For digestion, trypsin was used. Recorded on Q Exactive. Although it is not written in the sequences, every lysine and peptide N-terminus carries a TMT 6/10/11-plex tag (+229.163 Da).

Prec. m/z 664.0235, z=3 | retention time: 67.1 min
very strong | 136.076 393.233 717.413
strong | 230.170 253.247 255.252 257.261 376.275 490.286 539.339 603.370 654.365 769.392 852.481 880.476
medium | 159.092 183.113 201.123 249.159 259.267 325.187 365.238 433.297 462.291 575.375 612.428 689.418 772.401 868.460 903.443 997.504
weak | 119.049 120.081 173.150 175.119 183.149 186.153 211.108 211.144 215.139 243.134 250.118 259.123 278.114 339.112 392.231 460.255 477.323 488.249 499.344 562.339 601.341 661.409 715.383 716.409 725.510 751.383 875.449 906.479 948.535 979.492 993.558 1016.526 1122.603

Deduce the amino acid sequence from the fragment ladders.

The neutral mass of the precursor (m/z 664.0235, 3+) is 1989.049 Da.

y fragments, read from the C-terminus, starting with one water and one proton (19.018):
y1 376.275: +357.257 = K(+229.16)
y2 539.339: +163.064 = Y
y3 654.365: +115.026 = D
y4 769.392: +115.027 = D
y5 868.460: +99.068 = V
y6 997.504: +129.044 = E
Subtracting the last y ion from MH+: 992.55 = an unresolved gap

b-ion ladder, read starting at the N-terminus, from a single proton (1.007):
b1 393.233: +392.226 = Y with the terminal +229.16
b2 490.286: +97.053 = P
b3 603.370: +113.084 = L/I
b4 717.413: +114.043 = N
b5 880.476: +163.063 = Y
b6 993.558: +113.082 = L/I
b7 1122.603: +129.045 = E

We match the spectrum to YPINYIEVDDYK, calculated mass 1989.050 Da. Note that the steps do not separate L from I.

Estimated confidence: very strong, 99%
Ion assignments: 717.413 -> b4 | 136.076 -> Y immonium | 393.233 -> b1 | 230.170 -> cleaved tag | 880.476 -> b5 | 539.339 -> y2 | 376.275 -> y1 | 603.370 -> b3 | 769.392 -> y4 | 852.481 -> a5 | 654.365 -> y3 | 490.286 -> b2 | 575.375 -> a3 | 689.418 -> a4 | 365.238 -> a1 | 868.460 -> y5 | 325.187 -> internal-PIN | 997.504 -> y6 | 462.291 -> a2 | 243.134 -> internal-IE | 979.492 -> y6-18 | 250.118 -> internal-NY-28 | 1122.603 -> b7 | 993.558 -> b6 | 215.139 -> internal-IE-28 | 183.149 -> internal-PI-28 | 211.144 -> internal-PI | 488.249 -> internal-PINY | 751.383 -> y4-18 | 278.114 -> internal-NY
Another precursor seems to contribute: EIENGMLWEVEGK, charge 3, m/z 664.69; its peaks: 433.297 -> y2 | 562.339 -> y3 | 601.341 -> b3 | 661.409 -> y4 | 715.383 -> b4 | 772.401 -> b5 | 903.443 -> b6 | 1016.526 -> b7